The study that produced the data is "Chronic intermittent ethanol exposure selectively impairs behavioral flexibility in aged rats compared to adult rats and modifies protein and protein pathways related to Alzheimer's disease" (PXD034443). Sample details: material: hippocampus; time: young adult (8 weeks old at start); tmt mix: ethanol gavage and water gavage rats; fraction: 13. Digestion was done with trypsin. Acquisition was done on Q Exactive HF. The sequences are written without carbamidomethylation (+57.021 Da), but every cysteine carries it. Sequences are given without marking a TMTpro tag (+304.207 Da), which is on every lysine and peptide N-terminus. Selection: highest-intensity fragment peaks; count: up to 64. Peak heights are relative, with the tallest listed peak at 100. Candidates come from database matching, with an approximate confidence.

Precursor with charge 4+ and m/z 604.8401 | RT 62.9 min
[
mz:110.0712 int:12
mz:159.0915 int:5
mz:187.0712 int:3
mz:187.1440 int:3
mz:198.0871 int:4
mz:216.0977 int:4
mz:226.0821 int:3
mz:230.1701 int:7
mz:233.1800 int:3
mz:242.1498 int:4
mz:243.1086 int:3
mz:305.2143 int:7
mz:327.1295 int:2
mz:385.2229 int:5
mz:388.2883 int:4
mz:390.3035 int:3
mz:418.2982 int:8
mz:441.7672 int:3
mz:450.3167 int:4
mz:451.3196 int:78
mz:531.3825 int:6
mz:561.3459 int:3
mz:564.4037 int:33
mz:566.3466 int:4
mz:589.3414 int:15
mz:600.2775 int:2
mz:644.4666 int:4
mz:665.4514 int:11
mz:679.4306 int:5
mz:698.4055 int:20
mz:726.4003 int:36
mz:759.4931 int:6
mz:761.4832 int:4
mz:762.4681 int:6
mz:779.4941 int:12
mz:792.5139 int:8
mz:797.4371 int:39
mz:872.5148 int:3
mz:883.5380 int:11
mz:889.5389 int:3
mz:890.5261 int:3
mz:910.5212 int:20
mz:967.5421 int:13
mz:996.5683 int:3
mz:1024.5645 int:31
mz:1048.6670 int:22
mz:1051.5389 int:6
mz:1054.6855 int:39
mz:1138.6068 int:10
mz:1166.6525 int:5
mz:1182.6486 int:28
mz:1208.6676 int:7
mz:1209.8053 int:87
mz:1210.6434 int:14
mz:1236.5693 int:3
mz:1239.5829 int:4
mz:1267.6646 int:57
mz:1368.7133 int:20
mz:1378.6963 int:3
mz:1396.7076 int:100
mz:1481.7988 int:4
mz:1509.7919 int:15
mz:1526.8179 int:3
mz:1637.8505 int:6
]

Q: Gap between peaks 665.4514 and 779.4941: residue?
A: That is a gap of 114.0427, so it matches asparagine (N) (residue mass 114.0429).

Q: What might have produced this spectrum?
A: HFHALGGWGELQNTIK
ID confidence: 99%
Not ruled out: none

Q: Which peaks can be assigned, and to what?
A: imm(H) 110.0712; imm(W) 159.0915; int(GE) 187.0712; int(NT-H2O) 198.0871; int(NT) 216.0977; int(LQ) 242.1498; int(QN) 243.1086; cleaved tag 305.2143; y1 451.3196; a2 561.3459; y2 564.4037; b2 589.3414; y3 665.4514; a3 698.4055; b3 726.4003; y4-H2O 761.4832; y4-NH3 762.4681; y4 779.4941; b4 797.4371; y5-H2O 889.5389; y5-NH3 890.5261; b5 910.5212; b6 967.5421; a7 996.5683; b7 1024.5645; a8 1182.6486; p²⁺ 1208.6676; b8 1210.6434; b9 1267.6646; a10 1368.7133; b10-H2O 1378.6963; b10 1396.7076; a11 1481.7988; b11 1509.7919; b12 1637.8505

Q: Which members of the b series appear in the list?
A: b2, b3, b4, b5, b6, b7, b8, b9, b10, b11 and b12.

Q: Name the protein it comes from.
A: Leukotriene A-4 hydrolase (Lta4h, P30349), residues 340 to 355.

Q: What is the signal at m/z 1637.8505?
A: Peak at m/z 1637.8505, assigned b12: the first 12 residues (HFHALGGWGELQ), charge 1+.

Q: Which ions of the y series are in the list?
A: y1, y2, y3 and y4.